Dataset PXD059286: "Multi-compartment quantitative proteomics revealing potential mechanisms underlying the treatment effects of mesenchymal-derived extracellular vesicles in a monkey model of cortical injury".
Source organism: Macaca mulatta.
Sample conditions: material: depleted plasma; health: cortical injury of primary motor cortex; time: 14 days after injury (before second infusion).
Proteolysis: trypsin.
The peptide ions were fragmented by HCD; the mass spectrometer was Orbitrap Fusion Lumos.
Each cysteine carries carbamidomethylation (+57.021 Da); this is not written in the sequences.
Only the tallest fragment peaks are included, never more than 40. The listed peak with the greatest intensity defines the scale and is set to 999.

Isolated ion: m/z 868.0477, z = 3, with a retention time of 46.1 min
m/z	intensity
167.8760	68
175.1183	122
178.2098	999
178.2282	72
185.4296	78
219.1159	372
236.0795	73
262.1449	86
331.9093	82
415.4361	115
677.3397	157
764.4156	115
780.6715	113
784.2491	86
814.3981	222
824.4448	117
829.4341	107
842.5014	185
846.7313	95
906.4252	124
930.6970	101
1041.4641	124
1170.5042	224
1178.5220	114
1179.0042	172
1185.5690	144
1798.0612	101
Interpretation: M[Oxidation]VQEQCCHSQLEELHCATGIR
ID confidence: 90%
Runners-up: none
Modifications: oxidation on M1 | Chemical formula: C103H168N34O37S4 | Calculated monoisotopic mass: 2601.1192 Da | Explained intensity: 26% | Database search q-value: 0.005 | Source protein: Fibulin-1 (FBLN1, F6PLV7) | Observed mass: 2601.121 Da | Order not fixed by the main ion series: M1-V2, Q3-L11, E12-L14, C16-I20
Fragment annotation:
ion	m/z
a2	219.1159
y7	814.3981
y6	677.3397
y10	1185.5690
y1	175.1183
y19^2	1178.5220